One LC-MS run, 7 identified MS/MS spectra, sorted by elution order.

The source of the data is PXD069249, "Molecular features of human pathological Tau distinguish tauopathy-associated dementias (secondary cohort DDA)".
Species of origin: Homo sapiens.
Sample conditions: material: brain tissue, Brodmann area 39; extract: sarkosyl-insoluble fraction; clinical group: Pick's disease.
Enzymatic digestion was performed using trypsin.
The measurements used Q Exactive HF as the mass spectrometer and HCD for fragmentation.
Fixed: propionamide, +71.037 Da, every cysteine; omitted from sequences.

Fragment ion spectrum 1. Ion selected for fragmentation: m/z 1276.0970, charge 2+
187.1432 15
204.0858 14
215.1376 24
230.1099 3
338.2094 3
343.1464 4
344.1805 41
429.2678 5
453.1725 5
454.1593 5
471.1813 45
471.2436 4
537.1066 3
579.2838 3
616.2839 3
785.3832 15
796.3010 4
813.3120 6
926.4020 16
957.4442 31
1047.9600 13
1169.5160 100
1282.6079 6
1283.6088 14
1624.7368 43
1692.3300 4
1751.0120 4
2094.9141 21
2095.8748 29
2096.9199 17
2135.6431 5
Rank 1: TLEIPGNSDPNMIPDGDFNSYVR, probability 90%
Assignments:
187.1432 15 a2
204.0858 14 unassigned
215.1376 24 b2
230.1099 3 unassigned
338.2094 3 unassigned
343.1464 4 unassigned
344.1805 41 b3
429.2678 5 unassigned
453.1725 5 unassigned
454.1593 5 unassigned
471.1813 45 int. PGNSD
471.2436 4 unassigned
537.1066 3 unassigned
579.2838 3 unassigned
616.2839 3 unassigned
785.3832 15 y6
796.3010 4 unassigned
813.3120 6 unassigned
926.4020 16 unassigned
957.4442 31 y8
1047.9600 13 y19²⁺
1169.5160 100 y10
1282.6079 6 y11
1283.6088 14 unassigned
1624.7368 43 y14
1692.3300 4 unassigned
1751.0120 4 unassigned
2094.9141 21 y19
2095.8748 29 unassigned
2096.9199 17 b20-H2O
2135.6431 5 unassigned

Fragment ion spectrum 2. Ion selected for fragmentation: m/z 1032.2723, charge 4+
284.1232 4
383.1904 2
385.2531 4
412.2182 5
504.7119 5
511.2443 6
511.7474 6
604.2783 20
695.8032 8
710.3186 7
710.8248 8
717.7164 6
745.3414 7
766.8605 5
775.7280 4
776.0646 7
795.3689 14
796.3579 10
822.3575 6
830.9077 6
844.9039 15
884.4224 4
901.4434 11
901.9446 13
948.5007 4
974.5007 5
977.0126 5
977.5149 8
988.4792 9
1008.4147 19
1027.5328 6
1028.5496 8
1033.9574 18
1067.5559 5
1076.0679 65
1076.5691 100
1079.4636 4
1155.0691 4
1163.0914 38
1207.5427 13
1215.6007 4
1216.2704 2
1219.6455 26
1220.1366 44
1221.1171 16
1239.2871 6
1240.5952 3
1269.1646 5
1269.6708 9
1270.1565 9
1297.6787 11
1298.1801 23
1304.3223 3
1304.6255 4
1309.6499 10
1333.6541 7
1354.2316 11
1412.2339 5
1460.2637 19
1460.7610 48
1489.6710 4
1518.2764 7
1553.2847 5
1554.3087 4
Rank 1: KAPDAGGCLHADPDLGVLCPTGCQLQEALLQQERPIR, probability 90%
Assignments:
284.1232 4 int. APD
383.1904 2 int. PDLG
385.2531 4 y3
412.2182 5 b4
504.7119 5 unassigned
511.2443 6 b10²⁺
511.7474 6 b10²⁺ isotope
604.2783 20 b12²⁺
695.8032 8 unassigned
710.3186 7 b14²⁺
710.8248 8 b14²⁺ isotope
717.7164 6 y18³⁺
745.3414 7 unassigned
766.8605 5 b15²⁺
775.7280 4 y19³⁺
776.0646 7 y19³⁺ isotope
795.3689 14 b16²⁺
796.3579 10 unassigned
822.3575 6 unassigned
830.9077 6 unassigned
844.9039 15 b17²⁺
884.4224 4 b9
901.4434 11 b18²⁺
901.9446 13 b18²⁺ isotope
948.5007 4 y15²⁺
974.5007 5 unassigned
977.0126 5 y16²⁺
977.5149 8 y16²⁺ isotope
988.4792 9 b19²⁺
1008.4147 19 unassigned
1027.5328 6 y17²⁺
1028.5496 8 unassigned
1033.9574 18 unassigned
1067.5559 5 y18-NH3²⁺
1076.0679 65 y18²⁺
1076.5691 100 y18²⁺ isotope
1079.4636 4 unassigned
1155.0691 4 unassigned
1163.0914 38 y19²⁺
1207.5427 13 b12
1215.6007 4 unassigned
1216.2704 2 unassigned
1219.6455 26 y20²⁺
1220.1366 44 y20²⁺ isotope
1221.1171 16 unassigned
1239.2871 6 unassigned
1240.5952 3 unassigned
1269.1646 5 y21²⁺
1269.6708 9 y21²⁺ isotope
1270.1565 9 unassigned
1297.6787 11 y22²⁺
1298.1801 23 y22²⁺ isotope
1304.3223 3 unassigned
1304.6255 4 b13
1309.6499 10 y35³⁺
1333.6541 7 unassigned
1354.2316 11 y23²⁺
1412.2339 5 unassigned
1460.2637 19 y25²⁺
1460.7610 48 y25²⁺ isotope
1489.6710 4 unassigned
1518.2764 7 unassigned
1553.2847 5 y27²⁺
1554.3087 4 unassigned

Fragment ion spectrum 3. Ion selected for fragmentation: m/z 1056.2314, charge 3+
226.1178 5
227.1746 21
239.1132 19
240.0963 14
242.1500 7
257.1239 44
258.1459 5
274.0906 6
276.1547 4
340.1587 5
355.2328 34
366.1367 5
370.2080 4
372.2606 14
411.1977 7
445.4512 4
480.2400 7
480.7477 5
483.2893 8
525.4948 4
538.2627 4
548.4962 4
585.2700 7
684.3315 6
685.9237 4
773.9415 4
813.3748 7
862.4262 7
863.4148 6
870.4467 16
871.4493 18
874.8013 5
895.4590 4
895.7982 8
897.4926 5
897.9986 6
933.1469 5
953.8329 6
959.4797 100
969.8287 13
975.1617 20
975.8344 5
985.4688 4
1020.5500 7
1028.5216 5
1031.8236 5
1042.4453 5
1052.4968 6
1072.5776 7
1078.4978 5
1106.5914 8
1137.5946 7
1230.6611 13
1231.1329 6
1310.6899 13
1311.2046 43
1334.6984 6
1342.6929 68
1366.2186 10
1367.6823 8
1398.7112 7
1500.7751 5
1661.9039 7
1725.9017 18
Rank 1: LIQQPQNASM(ox)FVNRPALGILPPENFVEK, probability 90%
Assignments:
226.1178 5 unassigned
227.1746 21 b2
239.1132 19 unassigned
240.0963 14 unassigned
242.1500 7 int. ALG
257.1239 44 unassigned
258.1459 5 y2-H2O
274.0906 6 unassigned
276.1547 4 y2
340.1587 5 int. PQN
355.2328 34 b3
366.1367 5 unassigned
370.2080 4 int. IQQ
372.2606 14 unassigned
411.1977 7 int. PQNA
445.4512 4 unassigned
480.2400 7 y8²⁺
480.7477 5 unassigned
483.2893 8 b4
525.4948 4 unassigned
538.2627 4 unassigned
548.4962 4 unassigned
585.2700 7 unassigned
684.3315 6 int. PPENFV
685.9237 4 unassigned
773.9415 4 unassigned
813.3748 7 unassigned
862.4262 7 y7
863.4148 6 unassigned
870.4467 16 unassigned
871.4493 18 unassigned
874.8013 5 unassigned
895.4590 4 unassigned
895.7982 8 unassigned
897.4926 5 y16²⁺
897.9986 6 y16²⁺ isotope
933.1469 5 unassigned
953.8329 6 unassigned
959.4797 100 y8
969.8287 13 unassigned
975.1617 20 unassigned
975.8344 5 unassigned
985.4688 4 unassigned
1020.5500 7 unassigned
1028.5216 5 unassigned
1031.8236 5 unassigned
1042.4453 5 unassigned
1052.4968 6 unassigned
1072.5776 7 unassigned
1078.4978 5 unassigned
1106.5914 8 unassigned
1137.5946 7 y20²⁺
1230.6611 13 unassigned
1231.1329 6 unassigned
1310.6899 13 y24-CH4SO²⁺
1311.2046 43 unassigned
1334.6984 6 unassigned
1342.6929 68 y24²⁺
1366.2186 10 unassigned
1367.6823 8 unassigned
1398.7112 7 unassigned
1500.7751 5 unassigned
1661.9039 7 unassigned
1725.9017 18 unassigned

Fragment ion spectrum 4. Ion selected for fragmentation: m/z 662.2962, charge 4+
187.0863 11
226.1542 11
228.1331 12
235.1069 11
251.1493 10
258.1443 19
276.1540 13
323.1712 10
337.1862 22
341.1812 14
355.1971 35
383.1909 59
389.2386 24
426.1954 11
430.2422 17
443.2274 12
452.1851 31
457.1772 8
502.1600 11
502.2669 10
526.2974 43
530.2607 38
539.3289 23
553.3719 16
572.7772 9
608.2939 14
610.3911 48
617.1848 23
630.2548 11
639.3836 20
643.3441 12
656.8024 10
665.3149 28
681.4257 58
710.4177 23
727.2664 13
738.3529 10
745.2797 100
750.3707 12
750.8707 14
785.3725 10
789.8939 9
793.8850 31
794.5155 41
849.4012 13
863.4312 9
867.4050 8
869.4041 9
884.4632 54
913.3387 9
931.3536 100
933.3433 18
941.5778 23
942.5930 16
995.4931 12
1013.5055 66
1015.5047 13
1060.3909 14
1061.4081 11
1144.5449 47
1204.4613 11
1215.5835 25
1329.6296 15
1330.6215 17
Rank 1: KPDCDDWESGLNAMECALHLEK, probability 99%
Assignments:
187.0863 11 unassigned
226.1542 11 b2
228.1331 12 int. LN
235.1069 11 unassigned
251.1493 10 int. LH
258.1443 19 y2-H2O
276.1540 13 y2
323.1712 10 b3-H2O
337.1862 22 unassigned
341.1812 14 b3
355.1971 35 unassigned
383.1909 59 unassigned
389.2386 24 y3
426.1954 11 unassigned
430.2422 17 unassigned
443.2274 12 unassigned
452.1851 31 unassigned
457.1772 8 b7-H2O²⁺
502.1600 11 int. PDCD
502.2669 10 unassigned
526.2974 43 y4
530.2607 38 unassigned
539.3289 23 unassigned
553.3719 16 unassigned
572.7772 9 y9²⁺
608.2939 14 y10²⁺
610.3911 48 unassigned
617.1848 23 int. PDCDD
630.2548 11 b5
639.3836 20 y5
643.3441 12 unassigned
656.8024 10 y11-NH3²⁺
665.3149 28 y11²⁺
681.4257 58 unassigned
710.4177 23 y6
727.2664 13 b6-H2O
738.3529 10 unassigned
745.2797 100 b6
750.3707 12 y13²⁺
750.8707 14 y13²⁺ isotope
785.3725 10 y14-NH3²⁺
789.8939 9 unassigned
793.8850 31 y14²⁺
794.5155 41 unassigned
849.4012 13 y15-H2O²⁺
863.4312 9 unassigned
867.4050 8 unassigned
869.4041 9 unassigned
884.4632 54 y7
913.3387 9 unassigned
931.3536 100 b7
933.3433 18 unassigned
941.5778 23 unassigned
942.5930 16 unassigned
995.4931 12 y8-H2O
1013.5055 66 y8
1015.5047 13 unassigned
1060.3909 14 unassigned
1061.4081 11 unassigned
1144.5449 47 y9
1204.4613 11 b10
1215.5835 25 y10
1329.6296 15 y11
1330.6215 17 y11 isotope

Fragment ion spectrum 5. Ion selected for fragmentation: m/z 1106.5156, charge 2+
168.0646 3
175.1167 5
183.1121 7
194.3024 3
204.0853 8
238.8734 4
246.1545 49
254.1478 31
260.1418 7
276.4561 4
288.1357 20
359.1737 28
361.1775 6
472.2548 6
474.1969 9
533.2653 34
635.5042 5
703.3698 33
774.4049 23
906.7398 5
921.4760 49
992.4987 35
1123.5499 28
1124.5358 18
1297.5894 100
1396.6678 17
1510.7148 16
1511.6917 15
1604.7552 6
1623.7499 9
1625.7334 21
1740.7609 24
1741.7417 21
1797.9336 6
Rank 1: ICALDDNVCMAFAGLTADAR, probability 99%
Assignments:
168.0646 3 unassigned
175.1167 5 y1
183.1121 7 unassigned
194.3024 3 unassigned
204.0853 8 unassigned
238.8734 4 unassigned
246.1545 49 y2
254.1478 31 unassigned
260.1418 7 a2
276.4561 4 unassigned
288.1357 20 b2
359.1737 28 b3
361.1775 6 y3
472.2548 6 b4
474.1969 9 int. CALD
533.2653 34 y5
635.5042 5 unassigned
703.3698 33 y7
774.4049 23 y8
906.7398 5 unassigned
921.4760 49 y9
992.4987 35 y10
1123.5499 28 y11
1124.5358 18 unassigned
1297.5894 100 y12
1396.6678 17 y13
1510.7148 16 y14
1511.6917 15 unassigned
1604.7552 6 unassigned
1623.7499 9 unassigned
1625.7334 21 y15
1740.7609 24 y16
1741.7417 21 unassigned
1797.9336 6 unassigned

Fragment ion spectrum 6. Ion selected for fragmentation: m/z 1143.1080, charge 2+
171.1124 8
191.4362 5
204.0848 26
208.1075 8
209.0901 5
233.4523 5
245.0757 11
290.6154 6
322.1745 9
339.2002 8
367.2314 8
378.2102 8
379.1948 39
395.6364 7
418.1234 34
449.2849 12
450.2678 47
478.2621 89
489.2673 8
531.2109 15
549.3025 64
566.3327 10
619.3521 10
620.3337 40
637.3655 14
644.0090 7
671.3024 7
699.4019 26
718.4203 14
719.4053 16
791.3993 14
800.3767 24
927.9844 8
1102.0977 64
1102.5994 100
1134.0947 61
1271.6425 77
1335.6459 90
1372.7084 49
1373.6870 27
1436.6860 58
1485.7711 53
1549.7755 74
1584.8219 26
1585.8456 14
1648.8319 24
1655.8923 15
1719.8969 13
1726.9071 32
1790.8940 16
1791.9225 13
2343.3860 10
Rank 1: QPIGVAAVITPWNFPSAM(ox)ITR, probability 90%
Assignments:
171.1124 8 int. IG
191.4362 5 unassigned
204.0848 26 unassigned
208.1075 8 b2-H2O
209.0901 5 b2-NH3
233.4523 5 unassigned
245.0757 11 unassigned
290.6154 6 unassigned
322.1745 9 b3-NH3
339.2002 8 b3
367.2314 8 int. PIGV
378.2102 8 b4-H2O
379.1948 39 b4-NH3
395.6364 7 unassigned
418.1234 34 unassigned
449.2849 12 unassigned
450.2678 47 unassigned
478.2621 89 b5-NH3
489.2673 8 unassigned
531.2109 15 unassigned
549.3025 64 b6-NH3
566.3327 10 b6
619.3521 10 b7-H2O
620.3337 40 b7-NH3
637.3655 14 b7
644.0090 7 unassigned
671.3024 7 unassigned
699.4019 26 unassigned
718.4203 14 b8-H2O
719.4053 16 b8-NH3
791.3993 14 y7
800.3767 24 unassigned
927.9844 8 unassigned
1102.0977 64 unassigned
1102.5994 100 unassigned
1134.0947 61 parent-H2O²⁺
1271.6425 77 y11-CH4SO
1335.6459 90 y11
1372.7084 49 unassigned
1373.6870 27 unassigned
1436.6860 58 y12
1485.7711 53 y13-CH4SO
1549.7755 74 y13
1584.8219 26 unassigned
1585.8456 14 unassigned
1648.8319 24 y14
1655.8923 15 unassigned
1719.8969 13 y15
1726.9071 32 y16-CH4SO
1790.8940 16 y16
1791.9225 13 unassigned
2343.3860 10 unassigned

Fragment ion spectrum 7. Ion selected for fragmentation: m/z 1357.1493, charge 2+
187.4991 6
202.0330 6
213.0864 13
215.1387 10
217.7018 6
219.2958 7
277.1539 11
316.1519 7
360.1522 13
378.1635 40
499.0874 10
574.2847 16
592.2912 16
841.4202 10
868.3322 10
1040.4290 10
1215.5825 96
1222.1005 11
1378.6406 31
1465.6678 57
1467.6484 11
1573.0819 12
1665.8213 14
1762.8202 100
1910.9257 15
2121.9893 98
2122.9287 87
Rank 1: VDYLTPDFPSLSYPNYYTLMTGR, probability 90%
Assignments:
187.4991 6 unassigned
202.0330 6 unassigned
213.0864 13 int. PD
215.1387 10 int. LT
217.7018 6 unassigned
219.2958 7 unassigned
277.1539 11 int. YL
316.1519 7 unassigned
360.1522 13 b3-H2O
378.1635 40 b3
499.0874 10 unassigned
574.2847 16 b5-H2O
592.2912 16 b5
841.4202 10 y7
868.3322 10 unassigned
1040.4290 10 unassigned
1215.5825 96 y10
1222.1005 11 unassigned
1378.6406 31 y11
1465.6678 57 y12
1467.6484 11 unassigned
1573.0819 12 unassigned
1665.8213 14 unassigned
1762.8202 100 y15
1910.9257 15 unassigned
2121.9893 98 y18
2122.9287 87 unassigned